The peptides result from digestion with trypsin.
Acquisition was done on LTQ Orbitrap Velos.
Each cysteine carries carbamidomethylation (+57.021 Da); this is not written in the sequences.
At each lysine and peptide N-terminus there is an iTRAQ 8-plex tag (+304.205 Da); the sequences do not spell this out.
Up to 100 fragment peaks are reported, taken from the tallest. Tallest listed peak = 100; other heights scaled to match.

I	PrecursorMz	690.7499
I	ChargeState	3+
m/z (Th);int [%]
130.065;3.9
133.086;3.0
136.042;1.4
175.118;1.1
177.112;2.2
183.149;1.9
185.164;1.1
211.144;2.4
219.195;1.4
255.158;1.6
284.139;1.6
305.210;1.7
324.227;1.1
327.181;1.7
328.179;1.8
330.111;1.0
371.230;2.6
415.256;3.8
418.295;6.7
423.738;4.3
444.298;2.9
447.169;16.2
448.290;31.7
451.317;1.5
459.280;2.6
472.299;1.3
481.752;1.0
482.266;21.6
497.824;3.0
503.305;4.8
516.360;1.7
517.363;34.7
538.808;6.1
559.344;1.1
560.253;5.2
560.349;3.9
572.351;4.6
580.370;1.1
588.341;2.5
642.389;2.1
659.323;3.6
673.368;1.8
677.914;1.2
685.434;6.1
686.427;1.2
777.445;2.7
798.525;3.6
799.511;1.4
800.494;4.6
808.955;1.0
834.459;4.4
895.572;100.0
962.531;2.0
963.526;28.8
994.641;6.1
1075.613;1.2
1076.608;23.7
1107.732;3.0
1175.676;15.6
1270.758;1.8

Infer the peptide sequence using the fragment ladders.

A precursor at m/z 690.7499 with charge 3+ means a neutral mass of 2069.228 Da.

y series from the C-terminal end, starting value H2O + H+ (19.018):
y1 175.118: +156.100 = R
y ion 444.298: +269.180 = a gap, perhaps L/I + R
y ion 572.351: +128.053 = Q
y ion 685.434: +113.083 = L/I
y ion 798.525: +113.091 = L/I
y ion 895.572: +97.047 = P
y ion 994.641: +99.069 = V
y ion 1107.732: +113.091 = L/I
y ion 1270.758: +163.026 = M(+31.99)
From the end of the y ladder to the whole peptide (MH+): 799.48 = residues not identified by this step

b ions read from the N-terminal end; the starting point is a proton (1.007):
b1 418.295: +417.288 = L/I with the terminal +304.21
b2 517.363: +99.068 = V
b4 800.494: +283.131 = a gap, perhaps P + W
b5 963.526: +163.032 = M(+31.99)
b6 1076.608: +113.082 = L/I
b7 1175.676: +99.068 = V

Reading, N- to C-terminus: LV<gap 283.131>M[Dioxidation]LVPLLQ<gap 269.180>R (unresolved stretches are given as masses). Read L as L or I.

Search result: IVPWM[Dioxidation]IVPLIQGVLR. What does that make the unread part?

The gap of 283.131 is PW, calculated 283.132.
The gap of 269.180 is GVL, calculated 269.174.
Calculated mass 2069.238 Da; observed 2069.228 Da.

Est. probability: 90%
Ions assigned:
175.118 → y(1)
183.149 → int PL-CO
211.144 → int PL
284.139 → int PW
305.210 → cleaved tag
324.227 → int PLI
418.295 → b(1)
444.298 → y(4)
447.169 → int PWM[Dioxidation]
448.290 → y(8)++
497.824 → y(9)++
517.363 → b(2)
560.253 → int PWM[Dioxidation]I
572.351 → y(5)
659.323 → int PWM[Dioxidation]IV
685.434 → y(6)
777.445 → y(13)++
798.525 → y(7)
800.494 → b(4)
895.572 → y(8)
963.526 → b(5)
994.641 → y(9)
1076.608 → b(6)
1107.732 → y(10)
1175.676 → b(7)
1270.758 → y(11)